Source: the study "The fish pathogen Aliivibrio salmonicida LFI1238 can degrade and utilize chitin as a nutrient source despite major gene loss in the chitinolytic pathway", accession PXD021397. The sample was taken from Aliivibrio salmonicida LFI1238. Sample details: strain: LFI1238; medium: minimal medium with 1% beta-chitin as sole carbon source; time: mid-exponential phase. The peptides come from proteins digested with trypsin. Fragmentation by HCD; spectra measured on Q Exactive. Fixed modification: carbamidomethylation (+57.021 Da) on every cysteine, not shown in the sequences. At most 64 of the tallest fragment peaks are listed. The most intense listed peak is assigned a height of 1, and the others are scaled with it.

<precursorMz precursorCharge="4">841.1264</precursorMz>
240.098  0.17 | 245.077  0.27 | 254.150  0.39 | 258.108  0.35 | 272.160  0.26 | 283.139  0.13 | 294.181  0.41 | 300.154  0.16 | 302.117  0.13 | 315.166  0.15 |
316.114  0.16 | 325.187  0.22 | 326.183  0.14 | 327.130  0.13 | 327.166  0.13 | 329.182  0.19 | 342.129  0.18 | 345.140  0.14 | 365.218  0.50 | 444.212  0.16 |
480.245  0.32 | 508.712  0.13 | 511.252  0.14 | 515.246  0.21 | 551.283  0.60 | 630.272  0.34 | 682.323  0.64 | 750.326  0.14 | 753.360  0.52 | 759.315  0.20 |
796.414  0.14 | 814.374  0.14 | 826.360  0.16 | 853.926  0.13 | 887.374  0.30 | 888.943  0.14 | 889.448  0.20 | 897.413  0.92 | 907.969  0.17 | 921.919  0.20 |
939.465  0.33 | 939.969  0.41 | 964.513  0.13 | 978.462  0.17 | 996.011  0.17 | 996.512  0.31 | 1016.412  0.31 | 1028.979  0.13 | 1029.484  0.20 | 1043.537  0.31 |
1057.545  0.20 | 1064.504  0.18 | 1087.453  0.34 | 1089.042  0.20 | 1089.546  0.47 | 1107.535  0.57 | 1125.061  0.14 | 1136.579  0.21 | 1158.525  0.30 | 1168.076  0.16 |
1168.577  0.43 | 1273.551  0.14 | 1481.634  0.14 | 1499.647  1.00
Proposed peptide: AKDEADEQEAM[Oxidation]ATLNTKPEDGGFGSAMADAFK, 99%
Formula: C140H217N37O55S2
Precursor error: +0.1 ppm
Explained intensity: 59%
Source protein: 30S ribosomal protein S1 (rpsA, B6EIY0)
Ion assignments: 240.098 EQ-18 internal, 245.077 DE internal, 258.108 EQ internal, 294.181 y2, 315.166 b3, 316.114 DEA internal, 329.182 TLN internal, 342.129 PED internal, 365.218 y3, 444.212 b4, 480.245 y4, 508.712 b9^2, 515.246 b5, 551.283 y5, 630.272 b6, 682.323 y6, 750.326 y15^2, 753.360 y7, 759.315 b7, 814.374 y16^2, 887.374 b8, 897.413 y9, 921.919 y18^2, 978.462 y19^2, 1016.412 b9, 1028.979 y20^2, 1029.484 y20^2 13C, 1064.504 y21^2, 1087.453 b10, 1158.525 y12, 1273.551 y13, 1481.634 y15-18, 1499.647 y15